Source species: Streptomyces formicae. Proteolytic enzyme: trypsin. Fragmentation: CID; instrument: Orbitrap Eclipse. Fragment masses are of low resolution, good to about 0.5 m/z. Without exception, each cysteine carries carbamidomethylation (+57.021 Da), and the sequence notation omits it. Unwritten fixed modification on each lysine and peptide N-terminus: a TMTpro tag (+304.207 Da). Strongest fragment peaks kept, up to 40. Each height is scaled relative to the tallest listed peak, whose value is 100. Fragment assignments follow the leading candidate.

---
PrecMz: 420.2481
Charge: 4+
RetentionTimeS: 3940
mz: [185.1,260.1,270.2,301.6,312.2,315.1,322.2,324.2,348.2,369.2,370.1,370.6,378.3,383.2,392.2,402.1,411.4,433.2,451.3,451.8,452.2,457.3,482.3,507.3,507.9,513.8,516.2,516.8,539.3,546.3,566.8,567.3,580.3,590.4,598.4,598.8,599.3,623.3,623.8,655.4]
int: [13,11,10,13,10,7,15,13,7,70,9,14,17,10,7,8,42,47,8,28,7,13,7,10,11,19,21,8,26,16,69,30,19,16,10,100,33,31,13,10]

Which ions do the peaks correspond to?
mz,ion
312.2,y2
369.2,y3
185.1,y3^2+
482.3,y4
539.3,y5
270.2,y5^2+
383.2,y7^2+
451.8,y8^2+
516.2,y9^2+
566.8,y10^2+
623.3,y11^2+
433.2,b1
546.3,b2
457.3,b5^2+
513.8,b6^2+
598.8,b8^2+
655.4,b9^2+
370.1,y3 M+1

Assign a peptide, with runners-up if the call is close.
QITEHLLGLGHR [99%]

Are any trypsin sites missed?
No missed cleavages.